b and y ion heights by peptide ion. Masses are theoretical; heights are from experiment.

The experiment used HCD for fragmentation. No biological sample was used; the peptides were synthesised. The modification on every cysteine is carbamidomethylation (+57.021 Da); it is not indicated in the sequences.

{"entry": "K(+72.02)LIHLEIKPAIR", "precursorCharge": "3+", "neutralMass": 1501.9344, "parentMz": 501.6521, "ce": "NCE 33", "mass_to_charge": [175.119, 228.650, 288.203, 292.698, 314.207, 339.221, 349.240, 359.240, 403.742, 427.292, 456.293, 470.303, 538.832, 564.350, 584.388, 595.374, 651.916, 677.434, 697.472, 806.477, 826.515, 919.561, 939.599, 1076.657, 1144.709], "height": [15, 18, 5, 4, 9, 1, 2, 8, 4, 5, 100, 5, 30, 13, 15, 13, 8, 10, 11, 31, 21, 12, 22, 2, 1], "ann": ["y1", "y4++", "y2", "y5++", "b2", "b5++", "y6++", "y3", "b6++", "b3", "y4", "y8++", "y9++", "b4", "y5", "y10++", "y11++", "b5", "y6", "b6", "y7", "b7", "y8", "y9", "b9"]}

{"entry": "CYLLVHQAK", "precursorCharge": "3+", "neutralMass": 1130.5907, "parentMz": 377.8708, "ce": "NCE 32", "mass_to_charge": [147.113, 218.150, 242.137, 291.672, 324.101, 346.208, 348.214, 393.702, 404.756, 437.185, 457.731, 483.267, 486.287, 493.250, 550.269, 582.336, 649.338, 695.420, 786.397, 808.504, 914.455], "height": [24, 11, 46, 37, 29, 31, 52, 4, 48, 31, 6, 100, 15, 6, 9, 89, 1, 54, 2, 6, 1], "ann": ["y1", "y2", "y4++", "y5++", "b2", "y3", "y6++", "b6++", "y7++", "b3", "b7++", "y4", "y8++", "b8++", "b4", "y5", "b5", "y6", "b6", "y7", "b7"]}

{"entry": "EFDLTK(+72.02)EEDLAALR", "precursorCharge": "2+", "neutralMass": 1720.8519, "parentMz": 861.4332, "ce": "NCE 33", "mass_to_charge": [175.119, 277.118, 288.203, 359.240, 392.145, 430.277, 543.361, 558.798, 606.277, 658.388, 787.431, 916.473, 1116.589, 1217.637, 1330.721, 1445.748], "height": [22, 6, 14, 21, 29, 19, 39, 3, 2, 19, 51, 100, 89, 95, 16, 21], "ann": ["y1", "b2", "y2", "y3", "b3", "y4", "y5", "y9++", "b5", "y6", "y7", "y8", "y9", "y10", "y11", "y12"]}

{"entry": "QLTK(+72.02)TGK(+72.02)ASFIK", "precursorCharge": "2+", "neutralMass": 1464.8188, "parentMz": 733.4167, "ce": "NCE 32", "mass_to_charge": [147.113, 242.150, 260.197, 343.198, 383.229, 407.265, 411.740, 494.297, 530.288, 543.314, 562.322, 565.334, 612.845, 660.364, 765.451, 822.472, 923.520, 1123.636, 1224.683], "height": [63, 28, 36, 18, 3, 13, 1, 22, 2, 7, 9, 25, 4, 5, 3, 67, 100, 17, 46], "ann": ["y1", "b2", "y2", "b3", "y6++", "y3", "y7++", "y4", "b9++", "b4", "y9++", "y5", "y10++", "b11++", "y6", "y7", "y8", "y9", "y10"]}

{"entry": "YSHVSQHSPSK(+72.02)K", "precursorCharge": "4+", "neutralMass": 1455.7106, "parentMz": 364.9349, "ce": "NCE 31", "mass_to_charge": [147.113, 194.584, 251.103, 266.160, 280.465, 309.475, 309.676, 324.170, 347.229, 351.664, 378.206, 388.162, 402.879, 420.193, 431.890, 434.261, 442.235, 485.751, 487.230, 531.314, 535.285, 555.752, 603.815, 618.346, 702.321, 755.405, 970.495], "height": [34, 1, 2, 34, 8, 9, 17, 14, 50, 3, 10, 13, 3, 27, 60, 49, 6, 28, 6, 100, 44, 1, 1, 28, 5, 11, 2], "ann": ["y1", "b3++", "b2", "y4++", "b7+++", "b8+++", "y5++", "y8+++", "y2", "b6++", "y6++", "b3", "y10+++", "b7++", "y11+++", "y3", "y7++", "y8++", "b4", "y4", "y9++", "b10++", "y10++", "y5", "b6", "y6", "y8"]}

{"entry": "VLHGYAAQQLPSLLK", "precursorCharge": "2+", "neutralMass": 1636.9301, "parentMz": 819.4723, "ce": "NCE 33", "mass_to_charge": [147.113, 260.197, 350.219, 373.281, 407.240, 460.313, 484.751, 541.293, 557.366, 570.303, 641.341, 670.450, 712.378, 713.396, 769.938, 798.508, 840.436, 968.495, 997.604, 1068.641, 1081.579, 1231.704, 1288.726], "height": [43, 30, 72, 16, 20, 12, 13, 17, 100, 20, 15, 23, 10, 91, 12, 12, 14, 36, 24, 25, 36, 31, 81], "ann": ["y1", "y2", "b3", "y3", "b4", "y4", "b9++", "b10++", "y5", "b5", "b6", "y6", "b7", "y13++", "y14++", "y7", "b8", "b9", "y9", "y10", "b10", "y11", "y12"]}

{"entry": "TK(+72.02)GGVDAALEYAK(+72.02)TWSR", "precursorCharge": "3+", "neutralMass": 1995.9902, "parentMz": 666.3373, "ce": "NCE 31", "mass_to_charge": [175.119, 262.151, 302.171, 416.214, 448.230, 492.251, 507.759, 515.282, 549.278, 630.309, 684.351, 701.346, 749.394, 772.384, 791.399, 820.431, 983.495, 1014.510, 1112.537, 1248.611, 1482.722], "height": [46, 31, 12, 11, 46, 13, 21, 34, 40, 39, 21, 18, 100, 64, 4, 83, 99, 21, 61, 11, 13], "ann": ["y1", "y2", "b2", "b4", "y3", "y7++", "b10++", "b5", "y4", "b6", "y11++", "b7", "y5", "b8", "y13++", "y6", "y7", "b10", "y8", "b12", "y12"]}

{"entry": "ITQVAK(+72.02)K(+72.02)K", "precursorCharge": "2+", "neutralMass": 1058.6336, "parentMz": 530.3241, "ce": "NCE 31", "mass_to_charge": [147.113, 215.139, 309.695, 343.198, 347.229, 357.213, 359.229, 423.258, 442.266, 457.271, 473.782, 547.345, 618.382, 713.419, 717.451, 845.509, 913.535, 946.557], "height": [16, 43, 11, 17, 48, 1, 1, 8, 6, 1, 12, 38, 100, 2, 81, 54, 1, 49], "ann": ["y1", "b2", "y4++", "b3", "y2", "b6++", "y5++", "y6++", "b4", "b7++", "y7++", "y3", "y4", "b6", "y5", "y6", "b7", "y7"]}

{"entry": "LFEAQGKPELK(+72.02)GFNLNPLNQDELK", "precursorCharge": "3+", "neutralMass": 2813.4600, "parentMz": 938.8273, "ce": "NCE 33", "mass_to_charge": [147.113, 260.197, 261.160, 389.239, 390.202, 461.239, 478.756, 504.266, 589.298, 632.325, 646.320, 746.368, 774.414, 859.452, 872.967, 956.505, 972.507, 1000.510, 1070.548, 1113.592, 1113.594, 1183.632, 1213.140, 1213.621, 1278.142, 1297.675, 1313.710, 1501.765, 1701.881], "height": [13, 8, 33, 7, 13, 6, 15, 8, 4, 11, 3, 25, 7, 13, 4, 100, 6, 5, 38, 7, 7, 12, 7, 4, 4, 11, 8, 6, 3], "ann": ["y1", "y2", "b2", "y3", "b3", "b4", "y8++", "y4", "b5", "y5", "b6", "y6", "b7", "y7", "b15++", "y8", "y16++", "b9", "y9", "y19++", "b10", "y10", "y21++", "b21++", "b22++", "y11", "b11", "y13", "y14"]}

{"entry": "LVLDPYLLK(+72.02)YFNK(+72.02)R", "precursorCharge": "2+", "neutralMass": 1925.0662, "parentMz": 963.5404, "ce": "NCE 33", "mass_to_charge": [175.119, 213.160, 326.244, 375.235, 441.271, 489.278, 636.346, 701.387, 743.409, 799.410, 999.526, 1112.610, 1225.694, 1388.757, 1485.810, 1600.837, 1713.921], "height": [20, 52, 3, 4, 8, 12, 24, 3, 6, 56, 63, 71, 38, 17, 100, 17, 11], "ann": ["y1", "b2", "b3", "y2", "b4", "y3", "y4", "b6", "y10++", "y5", "y6", "y7", "y8", "y9", "y10", "y11", "y12"]}

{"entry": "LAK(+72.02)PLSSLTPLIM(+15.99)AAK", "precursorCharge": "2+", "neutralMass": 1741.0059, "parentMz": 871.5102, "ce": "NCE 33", "mass_to_charge": [147.113, 185.128, 218.150, 289.187, 385.245, 436.222, 549.307, 679.392, 759.443, 779.450, 860.491, 973.575, 1060.607, 1147.639, 1260.723, 1357.776], "height": [5, 14, 5, 4, 100, 13, 5, 10, 47, 7, 15, 9, 18, 27, 7, 63], "ann": ["y1", "b2", "y2", "y3", "b3", "y4", "y5", "y13++", "y7", "y14++", "y8", "y9", "y10", "y11", "y12", "y13"]}

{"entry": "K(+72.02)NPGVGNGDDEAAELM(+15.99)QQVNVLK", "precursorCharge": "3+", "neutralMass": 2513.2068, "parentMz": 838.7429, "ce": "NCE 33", "mass_to_charge": [147.113, 260.197, 315.166, 359.265, 469.241, 473.308, 568.309, 572.377, 625.330, 700.435, 828.494, 975.529, 1088.613, 1217.656, 1288.693], "height": [68, 68, 100, 17, 27, 77, 76, 33, 20, 30, 44, 72, 35, 22, 29], "ann": ["y1", "y2", "b2", "y3", "b4", "y4", "b5", "y5", "b6", "y6", "y7", "y8", "y9", "y10", "y11"]}

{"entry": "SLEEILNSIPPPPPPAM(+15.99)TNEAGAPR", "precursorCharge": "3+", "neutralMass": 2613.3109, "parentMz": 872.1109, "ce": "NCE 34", "mass_to_charge": [175.119, 201.123, 272.172, 330.166, 459.209, 471.267, 572.293, 685.377, 799.420, 815.401, 886.452, 999.536], "height": [100, 92, 15, 68, 60, 32, 40, 20, 17, 19, 27, 17], "ann": ["y1", "b2", "y2", "b3", "b4", "y5", "b5", "b6", "b7", "y8", "b8", "b9"]}